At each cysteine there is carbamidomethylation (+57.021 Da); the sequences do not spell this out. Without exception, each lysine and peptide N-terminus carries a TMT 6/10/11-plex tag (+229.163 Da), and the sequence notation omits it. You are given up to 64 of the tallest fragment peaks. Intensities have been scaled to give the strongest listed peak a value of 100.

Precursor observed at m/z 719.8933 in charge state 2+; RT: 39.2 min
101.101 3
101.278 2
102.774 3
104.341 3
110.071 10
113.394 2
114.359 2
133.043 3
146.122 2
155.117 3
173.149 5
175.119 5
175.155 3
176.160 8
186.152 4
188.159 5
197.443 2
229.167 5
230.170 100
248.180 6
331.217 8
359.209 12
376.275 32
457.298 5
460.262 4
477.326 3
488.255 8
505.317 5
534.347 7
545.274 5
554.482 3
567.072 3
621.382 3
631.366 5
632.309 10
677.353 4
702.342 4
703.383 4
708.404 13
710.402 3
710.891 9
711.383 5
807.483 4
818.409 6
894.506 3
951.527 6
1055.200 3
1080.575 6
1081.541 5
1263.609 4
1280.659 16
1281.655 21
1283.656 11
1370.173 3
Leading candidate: EEGSVSSGTK [almost certain]
Molecular formula: C54[13C]8H105N13[15N]2O23
Monoisotopic mass: 1437.7717 Da
Matched intensity: 58%
Backbone bonds with an ion: 9 of 9
From protein: Fibrinogen alpha chain (FGA, P02672)
Position in protein: 410-419
Protein's organism: Bos taurus
Measured neutral mass: 1437.772 Da
Stretches of unproven order: none
Explained peaks:
376.275	y1
477.326	y2
534.347	y3
621.382	y4
708.404	y5
807.483	y6
894.506	y7
951.527	y8
1080.575	y9
359.209	b1
488.255	b2
545.274	b3
632.309	b4
818.409	b6
331.217	a1
460.262	a2
710.891	prec-H2O 2+
711.383	prec-NH3 2+
230.170	intact tag

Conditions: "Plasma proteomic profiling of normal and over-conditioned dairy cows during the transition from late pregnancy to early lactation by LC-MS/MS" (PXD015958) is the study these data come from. The specimen is from Bos taurus. Sample details: strain: Holstein; material: blood plasma. Protein cleavage by trypsin. The mass spectrometer was Q Exactive Plus.